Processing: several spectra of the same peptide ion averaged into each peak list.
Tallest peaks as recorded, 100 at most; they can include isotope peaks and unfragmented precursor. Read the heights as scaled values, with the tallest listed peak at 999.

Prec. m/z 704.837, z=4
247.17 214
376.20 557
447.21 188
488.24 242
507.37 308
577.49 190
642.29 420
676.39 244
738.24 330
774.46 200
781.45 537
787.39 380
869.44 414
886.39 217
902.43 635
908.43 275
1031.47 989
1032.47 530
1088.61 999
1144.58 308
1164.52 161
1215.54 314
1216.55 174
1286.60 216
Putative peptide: VEM(ox)VQIVRPEDSMAALEEMTGHAEK - 60%; or VEMVQIVRPEDSM(ox)AALEEMTGHAEK - 30%
Same sequence; the site is what is uncertain.
Organism: Escherichia coli
Fragment matches (best match):
376.20  b3
447.21  a4
642.29  y6
781.45  y21^3+
902.43  y8
1031.47  y9
1032.47  y9 isotope
1144.58  y10
1215.54  y11
1216.55  y11 isotope
1286.60  y12

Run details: Sample organism: Escherichia coli. MS2 fragmentation method: HCD. Expect fragment mass errors of up to 0.5 m/z.